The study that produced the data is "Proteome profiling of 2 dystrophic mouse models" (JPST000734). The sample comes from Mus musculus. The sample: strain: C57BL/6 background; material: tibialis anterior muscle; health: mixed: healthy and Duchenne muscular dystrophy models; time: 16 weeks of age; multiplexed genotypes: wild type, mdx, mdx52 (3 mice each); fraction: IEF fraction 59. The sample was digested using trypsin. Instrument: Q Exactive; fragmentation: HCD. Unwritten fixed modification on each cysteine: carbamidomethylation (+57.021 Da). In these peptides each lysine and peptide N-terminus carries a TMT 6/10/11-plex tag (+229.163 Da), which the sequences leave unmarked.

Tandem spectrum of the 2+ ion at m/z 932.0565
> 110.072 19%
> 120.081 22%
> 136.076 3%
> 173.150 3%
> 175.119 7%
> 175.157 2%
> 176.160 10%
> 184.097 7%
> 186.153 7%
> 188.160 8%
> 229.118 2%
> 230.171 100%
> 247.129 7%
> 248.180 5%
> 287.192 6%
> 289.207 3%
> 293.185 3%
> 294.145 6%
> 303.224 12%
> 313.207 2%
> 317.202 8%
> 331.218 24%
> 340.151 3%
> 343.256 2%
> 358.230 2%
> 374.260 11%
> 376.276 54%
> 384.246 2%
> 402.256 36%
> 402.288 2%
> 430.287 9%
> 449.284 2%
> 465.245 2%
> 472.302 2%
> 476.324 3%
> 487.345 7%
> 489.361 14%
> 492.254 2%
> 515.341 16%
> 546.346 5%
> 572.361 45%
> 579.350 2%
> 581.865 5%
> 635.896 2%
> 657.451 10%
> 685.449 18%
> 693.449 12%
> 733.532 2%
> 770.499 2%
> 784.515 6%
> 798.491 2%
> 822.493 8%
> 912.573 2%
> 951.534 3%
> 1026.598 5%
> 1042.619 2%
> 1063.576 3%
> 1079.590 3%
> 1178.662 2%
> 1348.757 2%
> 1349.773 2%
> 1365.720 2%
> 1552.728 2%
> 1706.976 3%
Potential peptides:
#1 TALGIVQEEGFLK | 0.99
Modifications: only the fixed ones
Monoisotopic mass: 1862.0919 Da
Precursor mass error: +3.5 ppm
Bond coverage: 11 of 12
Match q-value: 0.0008
From protein: Mitochondrial uncoupling protein 4 (Slc25a27, Q9D6D0)
Location: 73-85
Observed mass: 1862.098 Da
Order taken from the database: G10-F11
Peak annotations: 376.276 -> y1 | 489.361 -> y2 | 693.449 -> y4 | 822.493 -> y5 | 951.534 -> y6 | 1079.590 -> y7 | 1178.662 -> y8 | 1348.757 -> y10 | 331.218 -> b1 | 402.256 -> b2 | 515.341 -> b3 | 572.361 -> b4 | 685.449 -> b5 | 784.515 -> b6 | 912.573 -> b7 | 384.246 -> b2-H2O | 303.224 -> a1 | 374.260 -> a2 | 487.345 -> a3 | 657.451 -> a5 | 120.081 -> imm. F | 230.171 -> cleaved tag